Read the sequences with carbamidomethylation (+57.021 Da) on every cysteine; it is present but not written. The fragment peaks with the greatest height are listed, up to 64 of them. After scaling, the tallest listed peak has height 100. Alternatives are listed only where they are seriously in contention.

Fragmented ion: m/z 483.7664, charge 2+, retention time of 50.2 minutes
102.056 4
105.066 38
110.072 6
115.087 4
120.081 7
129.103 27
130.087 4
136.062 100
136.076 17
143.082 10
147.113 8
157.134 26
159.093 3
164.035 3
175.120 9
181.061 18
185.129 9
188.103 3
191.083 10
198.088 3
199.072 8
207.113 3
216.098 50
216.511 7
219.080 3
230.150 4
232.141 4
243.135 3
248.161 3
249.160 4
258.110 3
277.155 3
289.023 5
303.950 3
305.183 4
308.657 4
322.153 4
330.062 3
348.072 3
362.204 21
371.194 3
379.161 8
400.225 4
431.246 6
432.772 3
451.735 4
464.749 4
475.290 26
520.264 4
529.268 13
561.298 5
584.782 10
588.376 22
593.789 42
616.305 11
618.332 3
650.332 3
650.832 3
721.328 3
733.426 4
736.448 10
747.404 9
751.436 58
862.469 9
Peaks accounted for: y_1-H2O at 129.103, y_1-NH3 at 130.087, Imm-Y at 136.076, y_1 at 147.113, a_2 at 188.103, b_2-H2O at 198.088, b_2-NH3 at 199.072, b_2 at 216.098, y_2-H2O at 230.150, y_2 at 248.161, y_3 at 305.183, y_4 at 362.204, b_3 at 379.161, y_8-H2O++ at 431.246, y_5 at 475.290, y_6 at 588.376, y_7-H2O at 733.426, y_7 at 751.436, y_8-NH3 at 862.469
Proposed peptide: SQYLLGGTK (0.99)
PTMs: none
Elemental formula: C43H71N11O14
Precursor error: +0.1 ppm
Matched intensity: 40%
Source protein: Isoform 2 of Protein phosphatase 1 regulatory subunit 12A (Ppp1r12a, Q9DBR7-2)
Protein positions: 989-997
Measured neutral mass: 965.518 Da

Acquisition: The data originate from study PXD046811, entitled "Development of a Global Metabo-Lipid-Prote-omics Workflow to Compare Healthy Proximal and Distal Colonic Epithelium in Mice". organism=Mus musculus. Sample conditions: genotype: wild type; health: healthy. Cleaved with trypsin. Measured on Q Exactive HF-X (HCD).